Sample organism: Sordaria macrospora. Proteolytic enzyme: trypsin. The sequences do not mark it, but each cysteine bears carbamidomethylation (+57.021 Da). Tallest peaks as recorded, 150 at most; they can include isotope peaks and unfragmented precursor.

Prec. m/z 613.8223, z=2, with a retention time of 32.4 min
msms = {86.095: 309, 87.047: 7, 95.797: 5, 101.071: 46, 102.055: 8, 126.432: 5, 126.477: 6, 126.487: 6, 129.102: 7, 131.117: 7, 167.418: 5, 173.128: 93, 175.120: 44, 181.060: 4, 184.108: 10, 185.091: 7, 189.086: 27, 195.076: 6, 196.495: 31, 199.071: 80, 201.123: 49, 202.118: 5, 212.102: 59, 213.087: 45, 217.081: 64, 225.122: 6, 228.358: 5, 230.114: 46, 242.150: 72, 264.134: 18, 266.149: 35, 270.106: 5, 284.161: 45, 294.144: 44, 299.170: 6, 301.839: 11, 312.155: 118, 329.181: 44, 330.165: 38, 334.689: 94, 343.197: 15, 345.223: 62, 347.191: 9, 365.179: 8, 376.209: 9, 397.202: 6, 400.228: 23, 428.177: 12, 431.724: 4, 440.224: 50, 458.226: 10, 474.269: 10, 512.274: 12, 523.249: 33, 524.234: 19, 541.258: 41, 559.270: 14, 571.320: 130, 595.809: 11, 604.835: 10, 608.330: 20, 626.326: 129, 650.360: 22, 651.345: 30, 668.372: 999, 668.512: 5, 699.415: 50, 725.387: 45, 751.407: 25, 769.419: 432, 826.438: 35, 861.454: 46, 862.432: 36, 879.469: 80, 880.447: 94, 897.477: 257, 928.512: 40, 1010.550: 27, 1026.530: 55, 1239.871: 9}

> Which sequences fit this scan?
{"ESIQTPPEGLR": 0.99}

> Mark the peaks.
86.095 is immonium L/I, 101.071 is immonium Q, 102.055 is a1, 173.128 is internal-SI-CO, 175.120 is y1, 189.086 is a2, 199.071 is b2-H2O, 201.123 is internal-SI, 202.118 is internal-QT-CO, 212.102 is internal-QT-H2O, 217.081 is b2, 230.114 is internal-QT, 242.150 is internal-IQ, 312.155 is b3-H2O, 329.181 is internal-SIQ, 330.165 is b3, 334.689 is y6 2+, 343.197 is internal-IQT, 345.223 is y3, 376.209 is y7-H2O 2+, 458.226 is b4, 474.269 is y4, 541.258 is b5-H2O, 559.270 is b5, 571.320 is y5, 650.360 is y6-H2O, 651.345 is y6-NH3, 668.372 is y6, 751.407 is y7-H2O, 769.419 is y7, 879.469 is y8-H2O, 880.447 is y8-NH3, 897.477 is y8, 1010.550 is y9

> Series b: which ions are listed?
b2, b3, b4 and b5.

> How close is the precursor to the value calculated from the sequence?
The error is -0.2 ppm relative to the theoretical m/z of 613.8224.

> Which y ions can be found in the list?
y1, y3, y4, y5, y6, y7, y8 and y9.